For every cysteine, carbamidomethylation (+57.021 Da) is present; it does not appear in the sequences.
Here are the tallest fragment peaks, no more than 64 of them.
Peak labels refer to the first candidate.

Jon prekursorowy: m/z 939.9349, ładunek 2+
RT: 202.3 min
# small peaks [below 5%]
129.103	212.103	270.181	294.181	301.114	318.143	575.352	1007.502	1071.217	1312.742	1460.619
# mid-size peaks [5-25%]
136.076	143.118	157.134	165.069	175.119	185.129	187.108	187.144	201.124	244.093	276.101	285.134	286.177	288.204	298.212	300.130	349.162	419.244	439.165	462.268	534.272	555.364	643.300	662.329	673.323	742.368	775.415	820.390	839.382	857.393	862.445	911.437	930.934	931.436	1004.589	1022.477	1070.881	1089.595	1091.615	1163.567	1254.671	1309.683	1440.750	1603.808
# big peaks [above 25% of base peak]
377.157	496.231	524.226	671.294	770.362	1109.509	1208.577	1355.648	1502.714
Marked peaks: 175.119 y1 +R; 288.204 y2 +L; 419.244 y3 +M; 534.272 y4 +D; 662.329 y5 +Q; 775.415 y6 +L; 862.445 y7 +S; 1022.477 y8 +C; 1109.509 y9 +S; 1208.577 y10 +V; 1355.648 y11 +F; 1502.714 y12 +F; 820.390 y13²⁺ +H; 377.157 b3 +[Gln->pyro-Glu]-QQH; 524.226 b4 +F; 671.294 b5 +F; 770.362 b6 +V; 857.393 b7 +S; 1460.619 b12; 839.382 b7-H2O; 212.103 a2; 349.162 a3; 496.231 a4; 643.300 a5; 742.368 a6; 930.934 prec-H2O²⁺; 187.108 int(VS); 201.124 int(SL); 244.093 int(QD); 285.134 int(HF); 931.436 prec-H2O²⁺ iso1
Candidates:
1) [Gln->pyro-Glu]-QQHFFVSCSLQDMLR, very high
Modified residues: cyclisation to pyroglutamate on the N-terminus
Molecular formula: C82H123N23O24S2
Monoisotopic mass: 1877.8553 Da
Mass error: -0.0 ppm
Bond coverage: 13 of 14
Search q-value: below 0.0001
Observed mass: 1877.855 Da

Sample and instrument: Conditions of this sample: organism: Synechococcus; treatment: cyanophage infection. Peptides were generated by digestion with trypsin. Acquired on Q Exactive with HCD.